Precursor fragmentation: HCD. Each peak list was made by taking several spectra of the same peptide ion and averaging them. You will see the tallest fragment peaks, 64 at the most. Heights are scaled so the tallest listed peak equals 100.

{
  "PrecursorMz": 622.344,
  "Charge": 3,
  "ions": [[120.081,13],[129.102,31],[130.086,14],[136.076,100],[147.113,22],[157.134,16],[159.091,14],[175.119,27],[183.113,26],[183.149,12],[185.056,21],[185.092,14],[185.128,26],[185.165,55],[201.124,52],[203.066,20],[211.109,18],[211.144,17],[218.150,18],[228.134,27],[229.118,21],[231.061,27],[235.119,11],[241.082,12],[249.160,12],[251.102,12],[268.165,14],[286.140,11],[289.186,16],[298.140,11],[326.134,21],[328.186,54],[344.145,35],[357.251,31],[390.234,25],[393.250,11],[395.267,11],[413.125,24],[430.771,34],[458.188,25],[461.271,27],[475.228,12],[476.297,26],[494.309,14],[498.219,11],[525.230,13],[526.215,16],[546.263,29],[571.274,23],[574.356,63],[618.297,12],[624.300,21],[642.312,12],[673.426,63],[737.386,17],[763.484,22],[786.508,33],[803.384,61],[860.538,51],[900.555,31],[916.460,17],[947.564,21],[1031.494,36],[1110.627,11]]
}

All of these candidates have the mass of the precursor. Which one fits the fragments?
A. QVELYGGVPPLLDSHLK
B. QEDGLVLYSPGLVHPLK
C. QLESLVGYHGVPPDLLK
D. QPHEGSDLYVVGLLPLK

B

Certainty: high, 99%
Interpreted peaks: Y immonium = 136.076, y8 = 860.538, y8²⁺ = 430.771, y3 = 357.251, y1-H2O = 129.102, y4-H2O = 476.297, b4-NH3 = 413.125, y7 = 763.484, y1 = 147.113, b6-H2O = 624.300, y9 = 947.564, b7-H2O = 737.386, b5-NH3 = 526.215, y4 = 494.309, int(PGL) = 268.165, y1-NH3 = 130.086, b5-H2O = 525.230, b2-NH3 = 241.082, b6 = 642.312, int(DGL) = 286.140, y10 = 1110.627